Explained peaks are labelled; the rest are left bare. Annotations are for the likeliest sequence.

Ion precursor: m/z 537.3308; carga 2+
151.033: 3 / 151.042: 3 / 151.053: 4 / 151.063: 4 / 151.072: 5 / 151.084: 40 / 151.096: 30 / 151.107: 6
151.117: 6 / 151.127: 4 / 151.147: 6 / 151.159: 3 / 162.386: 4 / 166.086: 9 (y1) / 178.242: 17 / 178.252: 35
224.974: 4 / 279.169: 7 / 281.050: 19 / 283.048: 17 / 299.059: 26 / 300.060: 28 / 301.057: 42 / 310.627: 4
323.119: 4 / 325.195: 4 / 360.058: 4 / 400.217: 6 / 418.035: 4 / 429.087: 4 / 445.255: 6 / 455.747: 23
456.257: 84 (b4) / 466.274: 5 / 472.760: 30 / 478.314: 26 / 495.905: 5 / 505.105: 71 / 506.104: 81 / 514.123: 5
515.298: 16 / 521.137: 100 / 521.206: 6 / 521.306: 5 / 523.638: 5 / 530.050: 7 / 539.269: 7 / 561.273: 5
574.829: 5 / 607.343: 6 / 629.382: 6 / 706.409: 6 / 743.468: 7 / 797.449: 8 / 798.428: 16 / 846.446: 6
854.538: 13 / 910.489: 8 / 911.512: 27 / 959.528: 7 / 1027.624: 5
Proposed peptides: {"VPKMKVPKF": "65%"}

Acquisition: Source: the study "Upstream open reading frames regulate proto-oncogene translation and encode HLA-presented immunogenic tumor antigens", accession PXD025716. Sample source (organism): Homo sapiens. Experimental condition: material: CD34-enriched hematopoietic progenitor cells from mobilized blood; clinical group: benign (no hematological malignancy); extract: HLA class I peptides (W6/32 immunoaffinity); method: nano-LC-MS/MS, Orbitrap Fusion Lumos, CID, positive. Digestion: none; peptides measured without protease treatment. The fragmentation method was CID.